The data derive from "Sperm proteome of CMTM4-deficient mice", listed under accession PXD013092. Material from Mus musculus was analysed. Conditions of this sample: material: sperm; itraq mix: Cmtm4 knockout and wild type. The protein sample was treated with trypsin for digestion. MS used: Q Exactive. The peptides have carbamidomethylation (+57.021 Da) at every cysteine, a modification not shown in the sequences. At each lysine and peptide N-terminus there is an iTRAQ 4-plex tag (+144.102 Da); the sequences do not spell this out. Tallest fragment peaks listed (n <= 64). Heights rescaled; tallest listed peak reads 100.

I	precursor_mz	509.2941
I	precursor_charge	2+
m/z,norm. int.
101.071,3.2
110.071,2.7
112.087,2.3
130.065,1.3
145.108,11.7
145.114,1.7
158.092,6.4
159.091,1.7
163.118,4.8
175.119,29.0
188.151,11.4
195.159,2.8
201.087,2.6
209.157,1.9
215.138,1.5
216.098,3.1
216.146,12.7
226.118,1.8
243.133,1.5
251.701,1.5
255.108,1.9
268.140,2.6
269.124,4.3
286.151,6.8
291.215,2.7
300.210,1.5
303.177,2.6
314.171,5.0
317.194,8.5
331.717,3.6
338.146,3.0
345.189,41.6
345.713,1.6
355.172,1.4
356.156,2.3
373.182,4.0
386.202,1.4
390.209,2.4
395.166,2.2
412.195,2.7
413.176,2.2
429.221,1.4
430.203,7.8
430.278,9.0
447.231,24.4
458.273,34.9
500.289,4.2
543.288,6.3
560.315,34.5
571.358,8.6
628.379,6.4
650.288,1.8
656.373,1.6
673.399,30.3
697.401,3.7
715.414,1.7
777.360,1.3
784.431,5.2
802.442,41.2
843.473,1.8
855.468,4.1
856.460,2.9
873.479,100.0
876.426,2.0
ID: AEIIGSQR
How sure: 99%
Calculated monoisotopic mass: 1016.5736 Da | Precursor mass error: +0.0 ppm | Bond coverage: 7 of 7 | Protein match: Threonine synthase-like 1 (Thnsl1, Q8BH55) | Residues: 418-425 | Taxon: Mus musculus | Neutral mass: 1016.574 Da | Stretches of unproven order: none
Assignments:
mz,ion
101.071,imm(Q)
112.087,imm(R-NH3)
145.108,tag ion
158.092,y1-NH3
175.119,y1
188.151,a1
215.138,int. EI-CO
216.098,int. SQ
216.146,b1
243.133,int. EI
286.151,y2-NH3
303.177,y2
317.194,a2
345.189,b2
373.182,y3-NH3
386.202,int. IGSQ
390.209,y3
429.221,y4-H2O
430.203,y4-NH3
430.278,a3
447.231,y4
458.273,b3
500.289,precursor-H2O++
543.288,y5-NH3
560.315,y5
571.358,b4
628.379,b5
656.373,y6-NH3
673.399,y6
697.401,b6-H2O
715.414,b6
784.431,y7-H2O
802.442,y7
843.473,b7